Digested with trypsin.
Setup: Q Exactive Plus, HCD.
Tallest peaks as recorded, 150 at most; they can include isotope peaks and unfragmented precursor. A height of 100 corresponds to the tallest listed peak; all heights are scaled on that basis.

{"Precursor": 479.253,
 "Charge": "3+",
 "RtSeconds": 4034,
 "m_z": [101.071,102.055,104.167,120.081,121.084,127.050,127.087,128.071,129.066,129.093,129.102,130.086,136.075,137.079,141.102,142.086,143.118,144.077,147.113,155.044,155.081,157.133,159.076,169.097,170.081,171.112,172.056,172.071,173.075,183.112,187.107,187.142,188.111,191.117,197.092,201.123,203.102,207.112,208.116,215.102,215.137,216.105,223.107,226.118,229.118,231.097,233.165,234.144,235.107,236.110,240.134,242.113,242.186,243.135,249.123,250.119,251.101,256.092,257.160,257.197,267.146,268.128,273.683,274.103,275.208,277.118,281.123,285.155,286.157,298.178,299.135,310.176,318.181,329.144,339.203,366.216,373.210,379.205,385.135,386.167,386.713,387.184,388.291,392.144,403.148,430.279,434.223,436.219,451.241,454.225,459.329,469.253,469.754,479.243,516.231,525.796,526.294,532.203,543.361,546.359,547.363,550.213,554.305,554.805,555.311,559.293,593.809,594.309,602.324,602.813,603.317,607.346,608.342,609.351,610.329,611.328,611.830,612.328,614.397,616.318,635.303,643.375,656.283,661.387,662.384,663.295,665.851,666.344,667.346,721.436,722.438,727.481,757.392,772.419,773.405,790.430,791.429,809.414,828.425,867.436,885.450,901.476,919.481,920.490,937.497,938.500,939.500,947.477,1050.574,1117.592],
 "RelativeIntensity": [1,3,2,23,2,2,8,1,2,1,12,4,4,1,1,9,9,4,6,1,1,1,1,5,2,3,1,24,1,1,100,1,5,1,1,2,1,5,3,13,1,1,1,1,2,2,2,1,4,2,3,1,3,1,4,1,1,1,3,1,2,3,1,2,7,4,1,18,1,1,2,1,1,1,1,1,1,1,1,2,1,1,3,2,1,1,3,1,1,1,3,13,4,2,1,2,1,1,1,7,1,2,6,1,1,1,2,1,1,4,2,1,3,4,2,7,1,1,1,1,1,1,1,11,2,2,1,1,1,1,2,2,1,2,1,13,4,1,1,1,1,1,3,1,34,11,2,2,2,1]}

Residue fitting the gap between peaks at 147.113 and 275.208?
The distance between the peaks is 128.095, which fits the residue mass of lysine (K), 128.095.

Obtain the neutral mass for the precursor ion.
Multiplying (m/z − 1.00728) by 3 gives a neutral mass of 1434.737 Da.

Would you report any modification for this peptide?
No, nothing to report.

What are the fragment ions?
a2 187.107, y8 937.497, internal-NG 172.071, imm(F) 120.081, internal-NGI 285.155, y7 790.430, b2 215.102, y8++ 469.253, y1-H2O 129.102, y6 661.387, y8 iso1 938.500, internal-GI-CO 143.118, y5 546.359, y11++ 611.328, y2 275.208, y1 147.113, y10++ 554.305, a2 iso1 188.111, y8++ iso1 469.754, y11-NH3++ 602.813, internal-NG-CO 144.077, internal-FE 277.118, internal-FE-CO 249.123, y1-NH3 130.086, y7 iso1 791.429, y3 388.291, y4 459.329, imm(E) 102.055, internal-GI 171.112, internal-LK 242.186, y8-H2O 919.481, b4 386.167, internal-FED 392.144, y11-NH3++ iso1 603.317, y9++ 525.796, internal-DSA 274.103, y7-H2O 772.419, y9 1050.574, imm(F) iso1 121.084, y8 iso2 939.500, y11++ iso1 611.830, y7-H2O++ 386.713, internal-NGI iso1 286.157, internal-NG iso1 173.075, y5++ 273.683, y2-H2O 257.197, b3 329.144, y5 iso1 547.363, y11++ iso2 612.328, internal-EDSA 403.148, y9++ iso1 526.294, y10++ iso1 554.805, y8-H2O iso1 920.490, b2-H2O 197.092, internal-SA 159.076, internal-DSA-H2O 256.092, internal-GIF 318.181, y6-H2O 643.375, y7-NH3 773.405, y10++ iso2 555.311, y11-H2O++ 602.324, internal-DSAL 387.184, b2 iso1 216.105

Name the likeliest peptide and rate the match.
DVNGIFEDSALKK
Estimated probability: 99%

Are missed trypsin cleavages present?
The number of missed sites is 1: after K12.

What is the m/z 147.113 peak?
The peak at m/z 147.113 is assigned to y1, which represents the last residue (K), charge 1+.

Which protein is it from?
Cytosol aminopeptidase domain-containing protein (AXG93_1154s2100, A0A176WSD8), residues 348 to 360; the same sequence is also encoded elsewhere (other genes: 1).